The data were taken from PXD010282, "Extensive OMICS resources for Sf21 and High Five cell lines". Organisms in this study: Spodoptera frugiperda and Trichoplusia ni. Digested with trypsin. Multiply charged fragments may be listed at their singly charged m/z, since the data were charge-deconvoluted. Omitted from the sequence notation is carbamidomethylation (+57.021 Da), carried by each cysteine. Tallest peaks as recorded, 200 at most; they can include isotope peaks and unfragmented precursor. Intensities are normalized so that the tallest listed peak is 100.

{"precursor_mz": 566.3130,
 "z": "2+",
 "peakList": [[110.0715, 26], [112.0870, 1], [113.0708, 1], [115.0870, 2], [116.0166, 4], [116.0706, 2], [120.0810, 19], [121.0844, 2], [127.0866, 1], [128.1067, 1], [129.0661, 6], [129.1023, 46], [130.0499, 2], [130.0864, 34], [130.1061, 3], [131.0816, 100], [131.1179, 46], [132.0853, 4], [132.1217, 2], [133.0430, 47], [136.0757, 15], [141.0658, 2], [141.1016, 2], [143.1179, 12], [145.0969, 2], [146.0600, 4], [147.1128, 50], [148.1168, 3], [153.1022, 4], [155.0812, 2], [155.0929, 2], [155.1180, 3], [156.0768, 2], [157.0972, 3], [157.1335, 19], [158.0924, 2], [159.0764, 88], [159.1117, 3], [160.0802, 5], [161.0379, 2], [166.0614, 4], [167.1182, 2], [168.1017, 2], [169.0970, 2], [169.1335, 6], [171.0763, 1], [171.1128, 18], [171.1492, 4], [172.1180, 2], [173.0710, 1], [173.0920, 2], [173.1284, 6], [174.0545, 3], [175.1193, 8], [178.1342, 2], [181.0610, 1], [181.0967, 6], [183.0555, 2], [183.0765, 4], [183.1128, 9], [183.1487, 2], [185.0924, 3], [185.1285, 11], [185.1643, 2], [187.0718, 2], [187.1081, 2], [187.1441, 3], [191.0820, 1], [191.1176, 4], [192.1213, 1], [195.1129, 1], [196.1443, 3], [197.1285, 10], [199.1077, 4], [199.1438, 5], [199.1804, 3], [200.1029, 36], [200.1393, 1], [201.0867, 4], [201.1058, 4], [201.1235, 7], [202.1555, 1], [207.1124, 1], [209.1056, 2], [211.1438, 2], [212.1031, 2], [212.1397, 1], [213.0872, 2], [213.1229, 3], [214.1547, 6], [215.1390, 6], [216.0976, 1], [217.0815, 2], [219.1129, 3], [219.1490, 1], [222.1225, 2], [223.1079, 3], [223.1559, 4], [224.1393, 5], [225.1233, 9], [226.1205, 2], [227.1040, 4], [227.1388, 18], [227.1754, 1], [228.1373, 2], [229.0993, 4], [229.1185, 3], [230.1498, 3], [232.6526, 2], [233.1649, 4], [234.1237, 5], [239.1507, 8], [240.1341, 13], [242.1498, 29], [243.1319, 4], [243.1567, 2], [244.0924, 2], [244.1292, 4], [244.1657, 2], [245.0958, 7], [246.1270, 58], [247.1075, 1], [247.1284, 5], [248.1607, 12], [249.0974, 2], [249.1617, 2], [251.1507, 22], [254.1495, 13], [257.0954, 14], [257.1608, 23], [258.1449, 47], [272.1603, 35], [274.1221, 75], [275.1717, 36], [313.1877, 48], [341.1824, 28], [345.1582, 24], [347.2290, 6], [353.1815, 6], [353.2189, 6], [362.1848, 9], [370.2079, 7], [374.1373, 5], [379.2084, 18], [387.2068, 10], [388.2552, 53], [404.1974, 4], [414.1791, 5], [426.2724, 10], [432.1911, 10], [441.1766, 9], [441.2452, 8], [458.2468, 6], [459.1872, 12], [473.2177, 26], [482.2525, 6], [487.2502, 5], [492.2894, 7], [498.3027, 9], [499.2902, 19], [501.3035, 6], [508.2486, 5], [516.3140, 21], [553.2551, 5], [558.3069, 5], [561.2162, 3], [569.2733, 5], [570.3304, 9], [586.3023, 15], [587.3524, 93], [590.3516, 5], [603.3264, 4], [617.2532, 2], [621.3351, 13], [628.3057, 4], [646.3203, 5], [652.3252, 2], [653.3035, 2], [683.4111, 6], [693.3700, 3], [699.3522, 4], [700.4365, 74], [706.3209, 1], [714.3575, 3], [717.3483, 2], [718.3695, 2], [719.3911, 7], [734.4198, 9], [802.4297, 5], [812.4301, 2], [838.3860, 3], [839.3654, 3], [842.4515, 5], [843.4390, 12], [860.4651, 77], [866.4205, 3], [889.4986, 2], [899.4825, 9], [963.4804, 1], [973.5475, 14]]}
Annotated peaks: 147.1128 = y1, 275.1717 = y2, 388.2552 = y3, 516.3140 = y4, 587.3524 = y5, 700.4365 = y6, 860.4651 = y7, 973.5475 = y8, 159.0764 = b2, 272.1603 = b3, 432.1911 = b4, 129.1023 = y1-H2O, 130.0864 = y1-NH3, 257.1608 = y2-H2O, 258.1449 = y2-NH3, 498.3027 = y4-H2O, 499.2902 = y4-NH3, 570.3304 = y5-NH3, 683.4111 = y6-NH3, 843.4390 = y7-NH3, 141.0658 = b2-H2O, 254.1495 = b3-H2O, 414.1791 = b4-H2O, 131.0816 = a2, 244.1657 = a3, 404.1974 = a4, 157.1335 = AL-CO internal, 185.1285 = AL internal, 200.1029 = AQ internal, 214.1547 = QL-CO internal, 242.1498 = QL internal, 246.1270 = LC-CO internal, 274.1221 = LC internal, 313.1877 = IAQ internal, 345.1582 = ALC internal, 370.2079 = QLQ internal, 387.2068 = LCI internal, 426.2724 = IAQL internal, 441.2452 = AQLQ internal, 458.2468 = ALCI internal, 473.2177 = CIAQ internal, 133.0430 = immonium C(cam), 130.1061 = y1-H2O 13C, 132.0853 = a2 13C, 148.1168 = y1 13C, 160.0802 = b2 13C, 201.1058 = AQ internal 13C, 247.1284 = LC-CO internal 13C
Top candidate: SALCIAQLQK - almost certain
Chemical formula: C48H86N14O15S
Theoretical neutral mass: 1130.6118 Da
Error: -0.3 ppm
Intensity explained: 63%